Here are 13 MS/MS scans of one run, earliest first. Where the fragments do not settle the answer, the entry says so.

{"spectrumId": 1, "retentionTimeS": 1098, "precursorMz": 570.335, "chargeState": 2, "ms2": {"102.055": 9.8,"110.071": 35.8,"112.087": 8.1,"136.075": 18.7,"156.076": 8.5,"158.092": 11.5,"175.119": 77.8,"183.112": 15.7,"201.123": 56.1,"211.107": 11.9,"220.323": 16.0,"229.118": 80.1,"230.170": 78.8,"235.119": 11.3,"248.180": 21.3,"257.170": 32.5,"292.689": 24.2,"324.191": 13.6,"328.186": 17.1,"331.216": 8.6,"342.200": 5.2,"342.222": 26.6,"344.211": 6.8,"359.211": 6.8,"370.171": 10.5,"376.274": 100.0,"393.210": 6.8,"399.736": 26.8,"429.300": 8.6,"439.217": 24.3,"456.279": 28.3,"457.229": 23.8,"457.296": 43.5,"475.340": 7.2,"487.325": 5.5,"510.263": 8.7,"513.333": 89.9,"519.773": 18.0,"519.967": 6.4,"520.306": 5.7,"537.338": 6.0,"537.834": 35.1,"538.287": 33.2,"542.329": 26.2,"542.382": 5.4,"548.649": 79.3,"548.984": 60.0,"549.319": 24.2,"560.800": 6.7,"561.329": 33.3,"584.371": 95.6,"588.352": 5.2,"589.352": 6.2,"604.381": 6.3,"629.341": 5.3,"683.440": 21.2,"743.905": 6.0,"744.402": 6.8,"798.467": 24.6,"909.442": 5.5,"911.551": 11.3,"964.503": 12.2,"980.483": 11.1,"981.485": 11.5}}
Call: EVLDVAHK[+229.1629] [very strong]
Modified residues: a TMT 6/10/11-plex tag on K8
Cleavages seen: 6 of 7
From protein: Thiamine-binding protein (DQK91_14970, A0A6P1ZE65)
Precursor neutral mass: 1138.655 Da
Stretches of unproven order: E1-V2
Peak assignments: y1 +K[+229.1629] 376.274 | y2 +H 513.333 | y3 +A 584.371 | y4 +V 683.440 | y4++ 342.222 | y5 +D 798.467 | y5++ 399.736 | y6 +L 911.551 | y6++ 456.279 | b2 +EV 229.118 | b3 +L 342.200 | b4 +D 457.229 | b2-H2O 211.107 | b3-H2O 324.191 | b4-H2O 439.217 | b5-H2O 538.287 | a1 102.055 | a2 201.123 | prec-H2O++ 561.329 | int. VLD 328.186 | imm. H 110.071 | tag ion 230.170

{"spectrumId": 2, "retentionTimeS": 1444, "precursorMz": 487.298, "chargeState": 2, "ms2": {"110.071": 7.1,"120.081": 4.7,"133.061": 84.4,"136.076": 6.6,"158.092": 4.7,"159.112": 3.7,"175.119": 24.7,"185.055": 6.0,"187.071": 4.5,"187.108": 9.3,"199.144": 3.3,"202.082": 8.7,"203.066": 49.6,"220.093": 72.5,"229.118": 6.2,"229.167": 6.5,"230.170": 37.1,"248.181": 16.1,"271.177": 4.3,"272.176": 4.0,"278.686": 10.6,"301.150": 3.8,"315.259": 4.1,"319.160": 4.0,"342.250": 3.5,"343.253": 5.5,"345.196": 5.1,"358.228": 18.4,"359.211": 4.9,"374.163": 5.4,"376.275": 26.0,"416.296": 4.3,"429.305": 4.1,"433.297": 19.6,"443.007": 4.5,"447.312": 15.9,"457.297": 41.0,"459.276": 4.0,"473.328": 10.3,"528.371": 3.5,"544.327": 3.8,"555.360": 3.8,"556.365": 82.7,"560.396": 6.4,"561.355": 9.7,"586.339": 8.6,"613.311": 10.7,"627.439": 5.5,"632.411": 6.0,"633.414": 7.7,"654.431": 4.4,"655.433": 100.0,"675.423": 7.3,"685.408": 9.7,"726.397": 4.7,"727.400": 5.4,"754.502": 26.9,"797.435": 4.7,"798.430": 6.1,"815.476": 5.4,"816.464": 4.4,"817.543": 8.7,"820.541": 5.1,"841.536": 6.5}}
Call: [+229.1629]-QVVVVSN [very strong]
Modified residues: a TMT 6/10/11-plex tag on the N-terminus
Cleavages seen: 6 of 6
From protein: Methionine--tRNA ligase (metG, A0ABX6NAD1)
Precursor neutral mass: 972.581 Da
Stretches of unproven order: none
Peak assignments: y1 +N 133.061 | y2 +S 220.093 | y3 +V 319.160 | b1 +[+229.1629]-Q 358.228 | b2 +V 457.297 | b3 +V 556.365 | b4 +V 655.433 | b5 +V 754.502 | b6 +S 841.536 | y2-H2O 202.082 | y2-NH3 203.066 | y3-H2O 301.150 | a2 429.305 | a3 528.371 | a4 627.439 | int. VS-CO 159.112 | int. VS 187.108 | int. VV 199.144 | tag ion 230.170

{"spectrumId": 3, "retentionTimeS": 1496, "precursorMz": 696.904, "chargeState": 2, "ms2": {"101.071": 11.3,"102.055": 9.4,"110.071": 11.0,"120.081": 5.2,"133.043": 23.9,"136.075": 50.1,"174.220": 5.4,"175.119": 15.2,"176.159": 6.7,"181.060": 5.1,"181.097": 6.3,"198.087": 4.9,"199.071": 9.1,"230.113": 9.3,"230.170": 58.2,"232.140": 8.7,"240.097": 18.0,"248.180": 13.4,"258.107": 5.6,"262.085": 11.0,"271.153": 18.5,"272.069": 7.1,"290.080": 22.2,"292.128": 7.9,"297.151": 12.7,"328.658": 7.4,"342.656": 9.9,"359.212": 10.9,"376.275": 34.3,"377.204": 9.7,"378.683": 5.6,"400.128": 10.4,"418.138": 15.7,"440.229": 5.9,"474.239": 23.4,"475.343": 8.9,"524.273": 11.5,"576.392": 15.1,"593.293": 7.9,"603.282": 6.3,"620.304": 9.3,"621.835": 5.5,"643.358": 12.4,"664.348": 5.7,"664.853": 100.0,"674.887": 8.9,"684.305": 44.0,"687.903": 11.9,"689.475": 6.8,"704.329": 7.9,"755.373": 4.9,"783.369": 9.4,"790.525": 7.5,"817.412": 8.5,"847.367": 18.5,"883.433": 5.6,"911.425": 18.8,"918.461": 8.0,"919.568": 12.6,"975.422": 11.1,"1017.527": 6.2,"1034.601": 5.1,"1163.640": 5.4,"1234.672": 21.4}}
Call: [+229.1629]-EDQ[+0.9840]TITVK[+229.1629] [very strong]
Modified residues: a TMT 6/10/11-plex tag on the N-terminus, deamidation on Q3 and a TMT 6/10/11-plex tag on K8
Cleavages seen: 7 of 7
From protein: Flagellar biosynthesis protein FlgA (DQK91_14345, A0A6P1ZDE8)
Precursor neutral mass: 1391.793 Da
Stretches of unproven order: none
Peak assignments: y1 +K[+229.1629] 376.275 | y2 +V 475.343 | y3 +T 576.392 | y4 +I 689.475 | y5 +T 790.525 | y6 +Q[+0.9840] 919.568 | y7 +D 1034.601 | b1 +[+229.1629]-E 359.212 | b2 +D 474.239 | b3 +Q[+0.9840] 603.282 | b4 +T 704.329 | b5 +I 817.412 | b6 +T 918.461 | b7 +V 1017.527 | prec-H2O++ 687.903 | imm. E 102.055 | tag ion 230.170

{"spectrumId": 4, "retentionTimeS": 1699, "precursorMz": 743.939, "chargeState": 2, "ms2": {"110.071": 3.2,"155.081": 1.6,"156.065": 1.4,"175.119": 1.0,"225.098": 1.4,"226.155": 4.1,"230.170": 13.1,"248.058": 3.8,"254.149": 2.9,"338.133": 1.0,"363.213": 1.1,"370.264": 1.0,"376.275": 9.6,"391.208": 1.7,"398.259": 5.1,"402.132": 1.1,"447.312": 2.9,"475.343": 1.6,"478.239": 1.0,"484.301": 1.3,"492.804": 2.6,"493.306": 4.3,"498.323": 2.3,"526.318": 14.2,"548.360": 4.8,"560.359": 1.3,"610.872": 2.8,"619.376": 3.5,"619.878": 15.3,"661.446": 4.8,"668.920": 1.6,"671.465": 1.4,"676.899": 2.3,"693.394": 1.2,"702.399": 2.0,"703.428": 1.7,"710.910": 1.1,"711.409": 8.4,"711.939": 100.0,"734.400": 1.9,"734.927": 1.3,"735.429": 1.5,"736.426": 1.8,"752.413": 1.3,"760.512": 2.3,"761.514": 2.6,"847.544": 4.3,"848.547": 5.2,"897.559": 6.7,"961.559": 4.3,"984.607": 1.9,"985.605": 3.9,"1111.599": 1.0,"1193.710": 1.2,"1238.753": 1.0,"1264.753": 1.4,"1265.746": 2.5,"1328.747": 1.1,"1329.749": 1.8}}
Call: [+229.1629]-PAQPEM[+15.9949]LVK[+229.1629] [very strong]
Modified residues: a TMT 6/10/11-plex tag on the N-terminus, oxidation on M6 and a TMT 6/10/11-plex tag on K9
Cleavages seen: 5 of 8
From protein: Response regulator (DQK91_12890, A0A6P1ZEL6)
Precursor neutral mass: 1485.863 Da
Stretches of unproven order: P1-A2, P4-E5, M6-L7
Peak assignments: y1 +K[+229.1629] 376.275 | y2 +V 475.343 | y6 961.559 | b2 +[+229.1629]-PA 398.259 | b3 +Q 526.318 | b5 +PE 752.413 | b8 +M[+15.9949]LV 1111.599 | y4-CH4SO 671.465 | y6-CH4SO 897.559 | b5-H2O 734.400 | a2 370.264 | a3 498.323 | prec-CH4SO++ 711.939 | prec-H2O++ 734.927 | prec-NH3++ 735.429 | tag ion 230.170

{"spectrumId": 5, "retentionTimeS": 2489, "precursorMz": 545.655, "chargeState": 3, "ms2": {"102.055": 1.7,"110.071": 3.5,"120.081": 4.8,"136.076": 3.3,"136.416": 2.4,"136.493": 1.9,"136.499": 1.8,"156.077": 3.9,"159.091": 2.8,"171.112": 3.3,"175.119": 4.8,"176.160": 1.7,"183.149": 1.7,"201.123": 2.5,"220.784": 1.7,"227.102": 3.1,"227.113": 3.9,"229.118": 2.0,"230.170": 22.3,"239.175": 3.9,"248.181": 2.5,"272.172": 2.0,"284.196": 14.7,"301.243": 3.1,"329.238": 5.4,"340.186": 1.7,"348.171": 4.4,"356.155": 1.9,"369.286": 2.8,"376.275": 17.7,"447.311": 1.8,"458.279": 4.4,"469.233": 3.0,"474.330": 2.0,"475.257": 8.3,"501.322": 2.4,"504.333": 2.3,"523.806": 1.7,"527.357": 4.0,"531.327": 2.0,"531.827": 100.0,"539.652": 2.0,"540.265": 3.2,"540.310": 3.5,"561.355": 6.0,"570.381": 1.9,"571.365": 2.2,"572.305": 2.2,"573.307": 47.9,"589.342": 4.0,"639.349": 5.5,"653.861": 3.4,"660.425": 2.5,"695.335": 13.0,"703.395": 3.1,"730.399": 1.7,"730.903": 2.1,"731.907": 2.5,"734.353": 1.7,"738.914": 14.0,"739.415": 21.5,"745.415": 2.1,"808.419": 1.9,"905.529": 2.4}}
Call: no confident match
Precursor neutral mass: 1633.943 Da

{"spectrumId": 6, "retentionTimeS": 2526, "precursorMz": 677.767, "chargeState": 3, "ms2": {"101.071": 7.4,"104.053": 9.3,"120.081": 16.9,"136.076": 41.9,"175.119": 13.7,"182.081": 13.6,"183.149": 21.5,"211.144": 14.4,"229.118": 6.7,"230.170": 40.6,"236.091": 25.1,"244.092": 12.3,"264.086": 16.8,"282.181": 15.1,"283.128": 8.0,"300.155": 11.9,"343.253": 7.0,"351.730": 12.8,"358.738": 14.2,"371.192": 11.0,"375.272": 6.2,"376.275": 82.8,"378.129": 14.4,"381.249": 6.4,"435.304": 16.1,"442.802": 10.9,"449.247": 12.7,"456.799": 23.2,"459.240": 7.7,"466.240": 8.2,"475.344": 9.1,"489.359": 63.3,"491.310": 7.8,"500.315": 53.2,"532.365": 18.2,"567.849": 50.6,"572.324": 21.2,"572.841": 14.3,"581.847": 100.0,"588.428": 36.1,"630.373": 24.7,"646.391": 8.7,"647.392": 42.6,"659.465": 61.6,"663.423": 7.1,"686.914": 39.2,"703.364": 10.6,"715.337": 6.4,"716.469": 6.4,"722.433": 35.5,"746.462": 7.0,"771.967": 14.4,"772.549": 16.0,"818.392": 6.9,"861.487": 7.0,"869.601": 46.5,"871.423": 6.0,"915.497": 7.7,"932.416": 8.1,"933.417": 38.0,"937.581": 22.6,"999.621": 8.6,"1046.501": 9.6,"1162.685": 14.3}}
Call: [+229.1629]-EK[+229.1629]PVSYPIAVLK[+229.1629] [very strong]
Modified residues: a TMT 6/10/11-plex tag on the N-terminus, a TMT 6/10/11-plex tag on K2 and a TMT 6/10/11-plex tag on K12
Cleavages seen: 9 of 11
From protein: Molybdate ABC transporter substrate-binding protein (modA, A0A6P1ZHP4)
Precursor neutral mass: 2030.279 Da
Stretches of unproven order: E1-K2, P3-V4
Peak assignments: y1 +K[+229.1629] 376.275 | y2 +L 489.359 | y3 +V 588.428 | y4 +A 659.465 | y5 +I 772.549 | y6 +P 869.601 | y6++ 435.304 | b2 +[+229.1629]-EK[+229.1629] 716.469 | b2++ 358.738 | b4++ +PV 456.799 | b5 +S 999.621 | b5++ 500.315 | b6 +Y 1162.685 | b6++ 581.847 | b7++ +P 630.373 | b8++ +I 686.914 | b9++ +A 722.433 | b10++ +V 771.967 | b5-H2O++ 491.310 | b6-H2O++ 572.841 | int. PI-CO 183.149 | int. PI 211.144 | int. PIA 282.181 | int. PIAV 381.249 | imm. Y 136.076 | tag ion 230.170

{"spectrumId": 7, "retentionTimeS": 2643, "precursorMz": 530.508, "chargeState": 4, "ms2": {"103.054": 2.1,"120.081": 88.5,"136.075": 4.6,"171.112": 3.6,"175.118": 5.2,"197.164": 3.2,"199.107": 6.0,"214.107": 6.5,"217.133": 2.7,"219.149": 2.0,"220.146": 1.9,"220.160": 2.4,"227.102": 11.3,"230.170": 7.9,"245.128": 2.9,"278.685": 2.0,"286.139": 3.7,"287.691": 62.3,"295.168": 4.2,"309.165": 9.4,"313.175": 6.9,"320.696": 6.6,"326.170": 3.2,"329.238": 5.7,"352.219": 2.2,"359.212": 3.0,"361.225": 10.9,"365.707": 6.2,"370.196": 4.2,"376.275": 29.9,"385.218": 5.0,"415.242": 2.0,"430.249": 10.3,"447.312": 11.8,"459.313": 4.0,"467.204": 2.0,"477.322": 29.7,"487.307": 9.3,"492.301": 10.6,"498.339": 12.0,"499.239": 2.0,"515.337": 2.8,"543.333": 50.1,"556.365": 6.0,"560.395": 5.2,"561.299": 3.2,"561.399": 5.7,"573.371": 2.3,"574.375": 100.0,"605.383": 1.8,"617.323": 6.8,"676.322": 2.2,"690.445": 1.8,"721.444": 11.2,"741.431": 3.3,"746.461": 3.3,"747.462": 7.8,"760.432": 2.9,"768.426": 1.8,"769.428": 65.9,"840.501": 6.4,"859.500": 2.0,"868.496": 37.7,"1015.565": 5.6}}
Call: [+229.1629]-VYIDGEDVTALDGESLR with a calcium ion in place of two protons (+37.947 Da) (unlocalised) [very weak]
Precursor neutral mass: 2118.003 Da
Peak assignments: y1 +R 175.118 | y5 561.299 | y6 +D 676.322 | b1 +[+229.1629]-V 329.238 | b2 +Y 492.301 | b3 +I 605.383 | imm. Y 136.075 | tag ion 230.170

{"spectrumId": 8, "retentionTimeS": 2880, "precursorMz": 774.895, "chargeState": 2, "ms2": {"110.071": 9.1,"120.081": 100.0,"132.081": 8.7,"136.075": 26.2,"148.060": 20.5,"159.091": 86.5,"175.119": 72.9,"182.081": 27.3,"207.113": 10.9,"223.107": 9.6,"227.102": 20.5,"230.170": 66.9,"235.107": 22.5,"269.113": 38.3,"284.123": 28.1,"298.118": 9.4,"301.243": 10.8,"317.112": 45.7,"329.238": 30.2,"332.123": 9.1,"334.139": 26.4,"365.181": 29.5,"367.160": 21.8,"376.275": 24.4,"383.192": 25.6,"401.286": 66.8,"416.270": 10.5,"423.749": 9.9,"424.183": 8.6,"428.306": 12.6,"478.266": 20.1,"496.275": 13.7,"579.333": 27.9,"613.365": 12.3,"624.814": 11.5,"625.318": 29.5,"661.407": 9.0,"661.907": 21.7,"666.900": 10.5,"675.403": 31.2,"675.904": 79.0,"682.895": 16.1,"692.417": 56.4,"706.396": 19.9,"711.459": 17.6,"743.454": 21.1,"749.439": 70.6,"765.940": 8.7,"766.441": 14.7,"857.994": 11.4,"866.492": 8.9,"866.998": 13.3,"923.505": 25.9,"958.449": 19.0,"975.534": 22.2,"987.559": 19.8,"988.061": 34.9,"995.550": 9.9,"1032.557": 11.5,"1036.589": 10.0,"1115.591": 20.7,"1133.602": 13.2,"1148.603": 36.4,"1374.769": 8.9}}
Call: [+229.1629]-VSYLGPEGTFSY [very strong]
Modified residues: a TMT 6/10/11-plex tag on the N-terminus
Cleavages seen: 10 of 11
Precursor neutral mass: 1547.775 Da
Stretches of unproven order: P6-E7
Peak assignments: y1 +Y 182.081 | y2 +S 269.113 | b1 +[+229.1629]-V 329.238 | b2 +S 416.270 | b3 +Y 579.333 | b4 +L 692.417 | b5 +G 749.439 | b7 +PE 975.534 | b8 +G 1032.557 | b9 +T 1133.602 | b9-H2O 1115.591 | a1 301.243 | int. GPE 284.123 | imm. F 120.081 | imm. Y 136.075 | tag ion 230.170

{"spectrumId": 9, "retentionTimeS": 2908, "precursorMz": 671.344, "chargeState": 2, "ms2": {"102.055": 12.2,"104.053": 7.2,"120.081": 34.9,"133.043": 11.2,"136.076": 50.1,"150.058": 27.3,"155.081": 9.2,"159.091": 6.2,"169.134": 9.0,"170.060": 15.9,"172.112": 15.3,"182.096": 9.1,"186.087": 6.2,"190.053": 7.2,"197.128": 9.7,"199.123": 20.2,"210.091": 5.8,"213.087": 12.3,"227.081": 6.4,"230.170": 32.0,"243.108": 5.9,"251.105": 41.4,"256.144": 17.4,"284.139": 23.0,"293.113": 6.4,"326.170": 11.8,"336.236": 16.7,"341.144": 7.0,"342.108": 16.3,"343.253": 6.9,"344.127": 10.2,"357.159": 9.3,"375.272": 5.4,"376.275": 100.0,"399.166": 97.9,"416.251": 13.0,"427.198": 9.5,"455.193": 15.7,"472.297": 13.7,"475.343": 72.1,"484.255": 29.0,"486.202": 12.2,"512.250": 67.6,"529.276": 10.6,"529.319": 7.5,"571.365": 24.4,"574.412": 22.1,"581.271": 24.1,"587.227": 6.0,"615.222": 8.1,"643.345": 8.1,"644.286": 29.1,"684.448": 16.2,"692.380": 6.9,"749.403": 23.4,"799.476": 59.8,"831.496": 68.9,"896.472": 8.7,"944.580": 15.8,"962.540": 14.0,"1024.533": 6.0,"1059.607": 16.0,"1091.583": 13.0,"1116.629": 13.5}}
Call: [+229.1629]-IEVIDYETM [very strong]
Modified residues: a TMT 6/10/11-plex tag on the N-terminus
Cleavages seen: 8 of 8
From protein: Pyruvate:ferredoxin oxidoreductase (nifJ, A0ABX6NC80)
Precursor neutral mass: 1340.673 Da
Stretches of unproven order: none
Peak assignments: y1 +M 150.058 | y2 +T 251.105 | b1 +[+229.1629]-I 343.253 | b2 +E 472.297 | b3 +V 571.365 | b4 +I 684.448 | b5 +D 799.476 | b6 +Y 962.540 | b7 +E 1091.583 | imm. E 102.055 | imm. M 104.053 | imm. Y 136.076 | tag ion 230.170

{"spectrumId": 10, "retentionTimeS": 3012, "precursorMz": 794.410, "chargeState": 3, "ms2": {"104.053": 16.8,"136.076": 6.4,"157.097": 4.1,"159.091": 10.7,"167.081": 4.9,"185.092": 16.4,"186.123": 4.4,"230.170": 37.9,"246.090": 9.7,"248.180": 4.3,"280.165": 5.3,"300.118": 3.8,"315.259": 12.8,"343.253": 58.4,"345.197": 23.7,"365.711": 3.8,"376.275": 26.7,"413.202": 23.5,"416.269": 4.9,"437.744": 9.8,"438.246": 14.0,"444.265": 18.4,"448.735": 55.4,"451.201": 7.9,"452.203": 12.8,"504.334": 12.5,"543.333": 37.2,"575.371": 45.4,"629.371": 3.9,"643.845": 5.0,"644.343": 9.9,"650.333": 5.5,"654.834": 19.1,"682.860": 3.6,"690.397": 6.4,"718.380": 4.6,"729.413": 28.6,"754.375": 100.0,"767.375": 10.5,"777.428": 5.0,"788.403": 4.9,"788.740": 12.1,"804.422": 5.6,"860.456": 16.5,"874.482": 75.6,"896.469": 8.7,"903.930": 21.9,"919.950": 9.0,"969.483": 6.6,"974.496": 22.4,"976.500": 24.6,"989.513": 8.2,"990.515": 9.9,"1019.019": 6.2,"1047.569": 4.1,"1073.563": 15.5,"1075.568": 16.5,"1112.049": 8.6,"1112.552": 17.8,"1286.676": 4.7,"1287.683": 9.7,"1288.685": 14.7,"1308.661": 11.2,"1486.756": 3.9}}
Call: [+229.1629]-DVVWMNVPSIDPSDAQK[+229.1629] and a sodium ion in place of a proton (+21.982 Da), position not fixed by the fragments [strong]
From protein: Glycine betaine/L-proline ABC transporter substrate-binding protein ProX (proX, A0A6P1ZF96)
Precursor neutral mass: 2380.208 Da
Peak assignments: y1 +K[+229.1629] 376.275 | y2 +Q 504.334 | y3 +A 575.371 | y4 +D 690.397 | y5 +S 777.428 | y6 +P 874.482 | y6++ 437.744 | y10 1308.661 | y10++ 654.834 | y14++ 919.950 | y15++ +V 969.483 | y16++ +V 1019.019 | b1 +[+229.1629]-D 345.197 | b2 +V 444.265 | b3 +V 543.333 | b4 +W 729.413 | b5 +M 860.456 | b6 +N 974.496 | b7 +V 1073.563 | a2 416.269 | prec-H2O+++ 788.403 | prec-NH3+++ 788.740 | int. PS-CO 157.097 | int. PS-H2O 167.081 | int. PS 185.092 | int. MN 246.090 | int. PSD 300.118 | imm. M 104.053 | imm. W 159.091 | tag ion 230.170

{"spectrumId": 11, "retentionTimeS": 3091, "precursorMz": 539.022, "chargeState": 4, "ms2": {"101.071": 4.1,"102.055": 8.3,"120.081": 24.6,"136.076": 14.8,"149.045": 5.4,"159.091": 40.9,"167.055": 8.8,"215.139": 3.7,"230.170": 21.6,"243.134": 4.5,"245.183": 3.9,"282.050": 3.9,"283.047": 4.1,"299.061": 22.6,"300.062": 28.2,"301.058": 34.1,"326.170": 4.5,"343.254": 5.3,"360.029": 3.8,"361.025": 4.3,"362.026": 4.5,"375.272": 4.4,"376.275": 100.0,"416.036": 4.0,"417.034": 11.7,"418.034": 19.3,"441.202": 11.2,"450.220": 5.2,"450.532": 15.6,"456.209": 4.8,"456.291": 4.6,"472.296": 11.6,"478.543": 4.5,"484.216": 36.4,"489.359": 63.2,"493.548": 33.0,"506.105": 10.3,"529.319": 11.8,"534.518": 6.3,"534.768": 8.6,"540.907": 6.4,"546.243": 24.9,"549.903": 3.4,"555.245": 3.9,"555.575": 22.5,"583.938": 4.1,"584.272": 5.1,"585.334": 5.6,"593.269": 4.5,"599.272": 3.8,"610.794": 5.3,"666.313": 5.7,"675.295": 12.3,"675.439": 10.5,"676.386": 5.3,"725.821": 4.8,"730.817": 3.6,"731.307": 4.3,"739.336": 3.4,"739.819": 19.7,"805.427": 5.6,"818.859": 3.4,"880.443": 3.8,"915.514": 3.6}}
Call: [+229.1629]-IEGFEQSYQEWLK[+229.1629], carrying a calcium ion in place of two protons (+37.947 Da) at an undetermined site [strong]
From protein: DNA-directed RNA polymerase subunit alpha (rpoA, A0A6P1ZEJ3)
Precursor neutral mass: 2152.059 Da
Peak assignments: y1 +K[+229.1629] 376.275 | y2 +L 489.359 | y2++ 245.183 | y3 +W 675.439 | y7++ 610.794 | b1 +[+229.1629]-I 343.254 | b2 +E 472.296 | b3 +G 529.319 | b4 +F 676.386 | b5 +E 805.427 | y8-NH3++ 666.313 | prec-H2O++++ 534.518 | prec-NH3++++ 534.768 | imm. Q 101.071 | imm. E 102.055 | imm. F 120.081 | imm. Y 136.076 | imm. W 159.091 | tag ion 230.170

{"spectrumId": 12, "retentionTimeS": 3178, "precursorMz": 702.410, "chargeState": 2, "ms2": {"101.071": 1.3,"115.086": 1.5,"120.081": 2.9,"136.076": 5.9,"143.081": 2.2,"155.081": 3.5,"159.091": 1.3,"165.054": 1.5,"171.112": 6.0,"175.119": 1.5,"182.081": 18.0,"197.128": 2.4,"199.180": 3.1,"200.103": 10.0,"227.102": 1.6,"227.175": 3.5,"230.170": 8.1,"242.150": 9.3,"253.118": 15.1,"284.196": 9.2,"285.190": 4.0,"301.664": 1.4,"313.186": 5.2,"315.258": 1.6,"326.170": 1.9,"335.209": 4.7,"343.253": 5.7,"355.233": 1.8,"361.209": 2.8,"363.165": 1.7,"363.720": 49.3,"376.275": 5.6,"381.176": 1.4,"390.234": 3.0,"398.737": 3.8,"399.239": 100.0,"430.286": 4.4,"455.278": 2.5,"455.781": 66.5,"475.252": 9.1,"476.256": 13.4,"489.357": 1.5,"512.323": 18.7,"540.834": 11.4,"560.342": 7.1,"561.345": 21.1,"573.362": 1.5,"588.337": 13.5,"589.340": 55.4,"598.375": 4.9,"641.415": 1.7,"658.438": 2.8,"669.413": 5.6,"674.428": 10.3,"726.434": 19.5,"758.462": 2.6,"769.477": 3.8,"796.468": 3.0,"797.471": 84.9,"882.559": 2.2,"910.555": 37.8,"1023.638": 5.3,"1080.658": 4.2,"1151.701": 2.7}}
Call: [+229.1629]-LSPAAGALLGAAY [very strong]
Modified residues: a TMT 6/10/11-plex tag on the N-terminus
Cleavages seen: 11 of 12
Precursor neutral mass: 1402.805 Da
Stretches of unproven order: P3-A4
Peak assignments: y1 +Y 182.081 | y2 +A 253.118 | y4 +GA 381.176 | b1 +[+229.1629]-L 343.253 | b2 +S 430.286 | b4 +PA 598.375 | b5 +A 669.413 | b6 +G 726.434 | b7 +A 797.471 | b8 +L 910.555 | b9 +L 1023.638 | b10 +G 1080.658 | b11 +A 1151.701 | y4-H2O 363.165 | a1 315.258 | a5 641.415 | a7 769.477 | a8 882.559 | int. AAG 200.103 | int. GAL 242.150 | int. LLG 284.196 | int. AGAL 313.186 | int. GALL 355.233 | imm. Y 136.076 | tag ion 230.170

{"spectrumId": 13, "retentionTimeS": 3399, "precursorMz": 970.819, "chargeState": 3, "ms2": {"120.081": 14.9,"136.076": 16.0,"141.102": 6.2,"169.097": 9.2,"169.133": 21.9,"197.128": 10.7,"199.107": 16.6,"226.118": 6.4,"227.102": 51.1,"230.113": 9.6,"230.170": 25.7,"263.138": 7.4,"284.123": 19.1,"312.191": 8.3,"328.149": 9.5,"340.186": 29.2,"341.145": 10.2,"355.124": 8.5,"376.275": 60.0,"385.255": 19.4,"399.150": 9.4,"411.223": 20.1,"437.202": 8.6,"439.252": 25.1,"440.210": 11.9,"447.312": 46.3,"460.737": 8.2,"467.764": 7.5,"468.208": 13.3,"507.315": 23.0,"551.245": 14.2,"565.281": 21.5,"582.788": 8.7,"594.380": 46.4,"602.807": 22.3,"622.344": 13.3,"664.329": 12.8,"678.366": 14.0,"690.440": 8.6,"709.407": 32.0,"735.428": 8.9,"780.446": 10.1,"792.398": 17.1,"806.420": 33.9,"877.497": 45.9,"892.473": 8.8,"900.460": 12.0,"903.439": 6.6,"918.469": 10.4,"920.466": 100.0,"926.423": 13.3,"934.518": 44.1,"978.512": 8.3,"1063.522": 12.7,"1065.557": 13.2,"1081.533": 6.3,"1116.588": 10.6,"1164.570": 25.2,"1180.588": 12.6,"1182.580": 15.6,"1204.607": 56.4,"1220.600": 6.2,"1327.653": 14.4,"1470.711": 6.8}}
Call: [+229.1629]-GYDLQNPVEE[-18.0106]NIFDMGPADFAK[+229.1629] [weak]; [+229.1629]-GYDLQNPVE[-18.0106]ENIFDMGPADFAK[+229.1629] [weak]
Precursor neutral mass: 2909.435 Da
Peak assignments (first sequence): y1 +K[+229.1629] 376.275 | y2 +A 447.312 | y3 +F 594.380 | y4 +D 709.407 | y5 +A 780.446 | y6 +P 877.497 | y6++ 439.252 | y7 +G 934.518 | y7++ 467.764 | y8 +M 1065.557 | y9 +D 1180.588 | y10 +F 1327.653 | y10++ 664.329 | b3 +[+229.1629]-GYD 565.281 | b4 +L 678.366 | b5 +Q 806.420 | b6 +N 920.466 | b8 +PV 1116.588 | b11 +EE[-18.0106]N 1470.711 | y19-H2O++ 1164.570 | b6-NH3 903.439 | a6 892.473 | int. PA-CO 141.102 | int. PA 169.097 | int. PV-CO 169.133 | int. PV 197.128 | int. GPA 226.118 | int. PAD 284.123 | int. GPAD 341.145 | int. EE[-18.0106]N 355.124 | int. PVEE[-18.0106] 437.202 | int. NPVE 440.210 | int. EE[-18.0106]NI 468.208 | int. PVEE[-18.0106]N 551.245 | imm. F 120.081 | imm. Y 136.076 | tag ion 230.170

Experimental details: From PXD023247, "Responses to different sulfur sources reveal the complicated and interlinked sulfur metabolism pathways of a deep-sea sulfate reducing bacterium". Biological source: Oceanidesulfovibrio marinus. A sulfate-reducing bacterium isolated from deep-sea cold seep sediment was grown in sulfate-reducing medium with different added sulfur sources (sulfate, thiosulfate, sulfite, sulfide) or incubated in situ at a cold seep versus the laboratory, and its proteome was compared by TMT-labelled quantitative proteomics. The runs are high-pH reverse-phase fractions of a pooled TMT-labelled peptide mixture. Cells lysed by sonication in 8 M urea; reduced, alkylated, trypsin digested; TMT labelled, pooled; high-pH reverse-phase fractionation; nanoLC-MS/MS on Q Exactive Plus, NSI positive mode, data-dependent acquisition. Recorded for this sample: run type: fraction series; strain: CS1; material: cells. The proteins had been digested by trypsin. Fragment spectra were generated by HCD and measured on Q Exactive Plus.